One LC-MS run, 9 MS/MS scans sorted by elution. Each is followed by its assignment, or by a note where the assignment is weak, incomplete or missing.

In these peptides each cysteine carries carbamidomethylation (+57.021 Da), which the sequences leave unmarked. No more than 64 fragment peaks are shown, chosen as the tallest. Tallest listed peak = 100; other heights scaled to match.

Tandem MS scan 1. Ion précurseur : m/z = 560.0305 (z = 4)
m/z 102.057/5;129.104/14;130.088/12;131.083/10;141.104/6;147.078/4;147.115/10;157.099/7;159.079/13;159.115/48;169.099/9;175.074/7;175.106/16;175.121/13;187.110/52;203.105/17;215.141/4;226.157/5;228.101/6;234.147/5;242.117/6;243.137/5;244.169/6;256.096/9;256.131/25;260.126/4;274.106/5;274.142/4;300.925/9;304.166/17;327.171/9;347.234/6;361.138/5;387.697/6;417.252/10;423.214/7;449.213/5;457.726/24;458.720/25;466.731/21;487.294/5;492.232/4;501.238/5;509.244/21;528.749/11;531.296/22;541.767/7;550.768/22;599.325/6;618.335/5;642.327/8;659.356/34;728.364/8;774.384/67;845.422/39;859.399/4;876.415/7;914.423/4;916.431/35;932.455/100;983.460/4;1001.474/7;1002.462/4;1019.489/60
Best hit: DNPKVPANTHETGQEMDKPK isolated at M+1
Posterior probability: 85%
Neutral mass: 2236.093 Da (M+1 peak)
Assignments: [(102.057, "imm E"), (129.104, "y1-18"), (130.088, "y1-17"), (147.115, "y1"), (226.157, "y2-18"), (244.169, "y2"), (457.726, "y8-18^2"), (466.731, "y8^2"), (487.294, "y4"), (618.335, "y5"), (932.455, "y8")]

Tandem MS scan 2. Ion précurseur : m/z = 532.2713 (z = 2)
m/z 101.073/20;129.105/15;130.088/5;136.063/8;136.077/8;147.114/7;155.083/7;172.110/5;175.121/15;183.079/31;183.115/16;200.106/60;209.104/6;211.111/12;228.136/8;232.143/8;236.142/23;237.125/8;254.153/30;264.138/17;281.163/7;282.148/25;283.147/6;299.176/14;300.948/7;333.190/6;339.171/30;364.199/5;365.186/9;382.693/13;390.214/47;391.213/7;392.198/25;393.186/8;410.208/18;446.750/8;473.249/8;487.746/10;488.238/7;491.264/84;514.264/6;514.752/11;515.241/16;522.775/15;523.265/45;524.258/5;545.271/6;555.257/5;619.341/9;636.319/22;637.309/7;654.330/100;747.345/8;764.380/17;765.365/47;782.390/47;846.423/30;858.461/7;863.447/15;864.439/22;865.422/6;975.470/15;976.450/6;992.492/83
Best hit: AQVQ[Ammonia-loss]YTGTGR
Posterior probability: 55%
Neutral mass: 1062.528 Da
Assignments: [(101.073, "imm Q"), (136.077, "imm Y"), (172.110, "a2"), (175.121, "y1"), (183.079, "b2-17"), (183.115, "int(VQ[Ammonia-loss]-28)"), (200.106, "b2"), (211.111, "int(VQ[Ammonia-loss])"), (228.136, "int(QV)"), (232.143, "y2"), (281.163, "b3-18"), (282.148, "b3-17"), (299.176, "b3"), (333.190, "y3"), (339.171, "int(QVQ[Ammonia-loss])"), (390.214, "y4"), (392.198, "b4-18"), (393.186, "b4-17"), (410.208, "b4"), (473.249, "y5-18"), (487.746, "y9-18^2"), (488.238, "y9-17^2"), (491.264, "y5"), (523.265, "prec-18^2"), (636.319, "y6-18"), (654.330, "y6"), (747.345, "y7-18"), (765.365, "y7"), (846.423, "y8-18"), (864.439, "y8"), (975.470, "y9-17"), (992.492, "y9")]

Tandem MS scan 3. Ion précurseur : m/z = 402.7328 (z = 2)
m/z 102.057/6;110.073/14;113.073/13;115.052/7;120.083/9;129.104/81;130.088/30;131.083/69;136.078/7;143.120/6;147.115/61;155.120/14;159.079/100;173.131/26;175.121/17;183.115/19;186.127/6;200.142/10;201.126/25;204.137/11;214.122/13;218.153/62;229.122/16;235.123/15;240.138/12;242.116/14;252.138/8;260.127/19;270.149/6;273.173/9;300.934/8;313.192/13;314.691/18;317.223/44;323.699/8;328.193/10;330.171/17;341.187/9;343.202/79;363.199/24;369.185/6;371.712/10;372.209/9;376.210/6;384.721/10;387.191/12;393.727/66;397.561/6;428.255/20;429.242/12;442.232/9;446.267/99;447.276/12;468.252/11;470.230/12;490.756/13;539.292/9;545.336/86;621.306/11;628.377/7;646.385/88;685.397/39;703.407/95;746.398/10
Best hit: TGTVEVAK
Posterior probability: 99%
Neutral mass: 803.451 Da
Assignments: [(102.057, "imm E"), (129.104, "y1-18"), (130.088, "y1-17"), (131.083, "a2"), (147.115, "y1"), (159.079, "b2"), (200.142, "y2-18"), (201.126, "y2-17"), (218.153, "y2"), (229.122, "int(VE)"), (242.116, "b3-18"), (260.127, "b3"), (273.173, "y5^2"), (314.691, "y6-18^2"), (317.223, "y3"), (323.699, "y6^2"), (328.193, "int(VEV)"), (330.171, "int(TVE)"), (341.187, "b4-18"), (343.202, "y7-18^2"), (387.191, "int(GTVE)"), (393.727, "prec-18^2"), (428.255, "y4-18"), (429.242, "y4-17"), (446.267, "y4"), (470.230, "b5-18"), (545.336, "y5"), (628.377, "y6-18"), (646.385, "y6"), (685.397, "y7-18"), (703.407, "y7")]

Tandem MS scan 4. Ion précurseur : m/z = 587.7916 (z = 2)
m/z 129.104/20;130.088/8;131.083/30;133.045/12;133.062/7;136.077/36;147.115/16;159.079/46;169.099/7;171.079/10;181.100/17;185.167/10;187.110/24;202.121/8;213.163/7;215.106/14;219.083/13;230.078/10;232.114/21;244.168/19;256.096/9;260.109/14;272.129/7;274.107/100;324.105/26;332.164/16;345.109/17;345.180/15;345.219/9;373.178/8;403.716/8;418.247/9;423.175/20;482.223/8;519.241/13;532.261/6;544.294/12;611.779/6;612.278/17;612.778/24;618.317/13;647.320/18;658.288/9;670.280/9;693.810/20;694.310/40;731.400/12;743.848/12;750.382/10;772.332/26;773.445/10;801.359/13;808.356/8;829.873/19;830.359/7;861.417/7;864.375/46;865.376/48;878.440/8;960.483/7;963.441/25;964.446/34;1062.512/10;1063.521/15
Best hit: NN[Deamidated]DVLVKEEN
Posterior probability: 60%
Other candidates: N[Deamidated]NDVLVKEEN (prob. 25%)
Neutral mass: 1173.569 Da
Assignments for the first candidate: [(133.062, "y1"), (230.078, "b2"), (345.109, "b3"), (519.241, "y4"), (618.317, "y5"), (731.400, "y6")]

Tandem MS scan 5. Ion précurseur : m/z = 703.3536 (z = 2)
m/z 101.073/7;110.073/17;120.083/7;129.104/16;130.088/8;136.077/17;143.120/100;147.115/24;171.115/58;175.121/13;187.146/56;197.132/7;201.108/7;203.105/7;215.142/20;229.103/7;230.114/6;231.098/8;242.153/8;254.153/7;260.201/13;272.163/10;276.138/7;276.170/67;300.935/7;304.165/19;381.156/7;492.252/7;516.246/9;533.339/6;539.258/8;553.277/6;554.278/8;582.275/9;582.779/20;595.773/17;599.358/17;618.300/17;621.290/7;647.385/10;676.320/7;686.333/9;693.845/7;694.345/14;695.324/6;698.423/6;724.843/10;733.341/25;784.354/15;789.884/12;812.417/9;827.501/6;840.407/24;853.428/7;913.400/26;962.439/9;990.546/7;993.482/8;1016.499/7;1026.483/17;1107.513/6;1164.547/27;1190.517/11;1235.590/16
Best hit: QFIYSHLPDER isolated at M+1
Posterior probability: 50%
Other candidates: Q[Deamidated]FIYSHLPDER (prob. 5%)
Neutral mass: 1404.693 Da (M+1 peak)
Assignments for the first candidate: [(101.073, "a1"), (110.073, "imm H"), (120.083, "imm F"), (136.077, "imm Y"), (175.121, "y1"), (276.138, "b2"), (304.165, "y2"), (516.246, "y4"), (694.345, "prec-17^2"), (853.428, "y7"), (1016.499, "y8")]

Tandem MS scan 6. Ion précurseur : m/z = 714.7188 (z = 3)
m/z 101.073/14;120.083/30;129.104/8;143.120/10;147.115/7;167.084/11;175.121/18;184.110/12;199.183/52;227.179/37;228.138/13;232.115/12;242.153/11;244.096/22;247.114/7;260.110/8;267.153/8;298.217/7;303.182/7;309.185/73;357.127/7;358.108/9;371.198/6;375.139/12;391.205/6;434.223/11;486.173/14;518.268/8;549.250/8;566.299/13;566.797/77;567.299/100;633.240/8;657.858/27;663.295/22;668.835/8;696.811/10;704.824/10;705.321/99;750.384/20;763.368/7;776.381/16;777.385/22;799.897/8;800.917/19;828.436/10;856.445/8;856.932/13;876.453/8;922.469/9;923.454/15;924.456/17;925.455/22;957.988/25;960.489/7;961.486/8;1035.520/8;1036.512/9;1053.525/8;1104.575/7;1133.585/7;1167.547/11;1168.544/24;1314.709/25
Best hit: ILADQTGQPIEVIEKDTDR isolated at M+1
Posterior probability: 90%
Neutral mass: 2141.135 Da (M+1 peak)
Assignments: [(101.073, "imm Q"), (175.121, "y1"), (199.183, "a2"), (227.179, "b2"), (298.217, "b3"), (657.858, "y11^2"), (763.368, "y6"), (800.917, "y14^2"), (856.445, "y15-17^2"), (876.453, "y7"), (922.469, "y16^2"), (957.988, "y17^2"), (1104.575, "y9"), (1314.709, "y11")]

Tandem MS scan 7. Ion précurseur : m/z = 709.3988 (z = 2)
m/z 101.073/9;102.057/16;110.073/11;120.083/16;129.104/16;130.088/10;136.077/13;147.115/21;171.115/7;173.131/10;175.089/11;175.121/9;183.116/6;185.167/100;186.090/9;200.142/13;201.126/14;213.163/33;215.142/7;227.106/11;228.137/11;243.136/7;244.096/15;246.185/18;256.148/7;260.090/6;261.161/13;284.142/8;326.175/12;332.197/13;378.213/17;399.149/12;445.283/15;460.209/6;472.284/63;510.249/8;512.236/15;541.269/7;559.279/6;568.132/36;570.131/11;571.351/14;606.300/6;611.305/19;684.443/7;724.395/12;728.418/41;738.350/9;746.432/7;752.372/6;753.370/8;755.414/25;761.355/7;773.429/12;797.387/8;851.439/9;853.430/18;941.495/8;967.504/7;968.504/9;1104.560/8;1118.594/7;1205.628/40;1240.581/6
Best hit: VISGDSLW[Oxidation]VIANK
Posterior probability: 75%
Neutral mass: 1416.783 Da
Assignments: [(129.104, "y1-18"), (130.088, "y1-17"), (147.115, "y1"), (185.167, "a2"), (213.163, "b2"), (260.090, "int(SGD)"), (261.161, "y2"), (332.197, "y3"), (445.283, "y4"), (541.269, "b6-18"), (559.279, "b6"), (746.432, "y6"), (1118.594, "y10"), (1205.628, "y11")]

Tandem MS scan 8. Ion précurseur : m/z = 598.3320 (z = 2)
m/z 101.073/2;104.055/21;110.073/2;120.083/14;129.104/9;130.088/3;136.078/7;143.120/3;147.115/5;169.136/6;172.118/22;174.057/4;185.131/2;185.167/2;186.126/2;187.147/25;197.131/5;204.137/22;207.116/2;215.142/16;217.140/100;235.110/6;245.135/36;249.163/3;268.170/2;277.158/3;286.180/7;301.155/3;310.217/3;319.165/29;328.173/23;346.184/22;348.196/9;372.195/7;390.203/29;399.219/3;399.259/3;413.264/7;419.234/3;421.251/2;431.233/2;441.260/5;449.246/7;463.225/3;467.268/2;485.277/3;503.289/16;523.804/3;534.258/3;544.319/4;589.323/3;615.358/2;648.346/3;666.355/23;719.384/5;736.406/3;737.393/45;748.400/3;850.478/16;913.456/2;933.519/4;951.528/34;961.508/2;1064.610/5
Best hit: MLTIAYIAN[Deamidated]GK
Posterior probability: 99%
Neutral mass: 1194.649 Da
Assignments: [(104.055, "imm M"), (129.104, "y1-18"), (130.088, "y1-17"), (136.078, "imm Y"), (147.115, "y1"), (185.131, "int(IA)"), (186.126, "y2-18"), (187.147, "int(LT-28)"), (197.131, "int(LT-18)"), (204.137, "y2"), (207.116, "int(AY-28)"), (215.142, "int(LT)"), (217.140, "a2"), (235.110, "int(AY)"), (245.135, "b2"), (249.163, "int(YI-28)"), (268.170, "int(TIA-18)"), (277.158, "int(YI)"), (286.180, "int(TIA)"), (301.155, "y3-18"), (319.165, "y3"), (328.173, "b3-18"), (346.184, "b3"), (348.196, "int(IAY)"), (372.195, "y4-18"), (390.203, "y4"), (419.234, "int(AYIA)"), (441.260, "b4-18"), (449.246, "int(TIAY)"), (463.225, "int(YIAN[Deamidated])"), (503.289, "y5"), (523.804, "y10-18^2"), (589.323, "prec-18^2"), (666.355, "y6"), (737.393, "y7"), (850.478, "y8"), (933.519, "y9-18"), (951.528, "y9"), (1064.610, "y10")]

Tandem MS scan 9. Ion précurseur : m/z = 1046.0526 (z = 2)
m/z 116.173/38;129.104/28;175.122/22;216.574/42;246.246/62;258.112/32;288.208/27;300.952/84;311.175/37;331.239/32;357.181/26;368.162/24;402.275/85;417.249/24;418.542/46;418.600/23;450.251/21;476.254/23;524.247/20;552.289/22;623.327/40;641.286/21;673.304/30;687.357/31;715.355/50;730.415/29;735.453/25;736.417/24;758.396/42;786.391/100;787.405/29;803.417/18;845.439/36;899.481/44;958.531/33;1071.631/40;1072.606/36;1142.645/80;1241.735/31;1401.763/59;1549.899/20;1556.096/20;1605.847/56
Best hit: EAGVQGFCVALIDEALELR isolated at M+1
Posterior probability: 99%
Neutral mass: 2090.091 Da (M+1 peak)
Assignments: [(175.122, "y1"), (258.112, "b3"), (288.208, "y2"), (357.181, "b4"), (417.249, "y3"), (524.247, "b6-18"), (730.415, "y6"), (803.417, "y14^2"), (845.439, "y7"), (958.531, "y8"), (1071.631, "y9"), (1142.645, "y10"), (1241.735, "y11"), (1401.763, "y12"), (1605.847, "y14")]

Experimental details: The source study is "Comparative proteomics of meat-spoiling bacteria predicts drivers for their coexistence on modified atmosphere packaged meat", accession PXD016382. Sample details: material: bacterial cells; medium: meat simulation medium; time: exponential growth phase. Proteolysis was carried out with trypsin. Mass spectrometer: Q Exactive HF-X. Fragmentation method: HCD.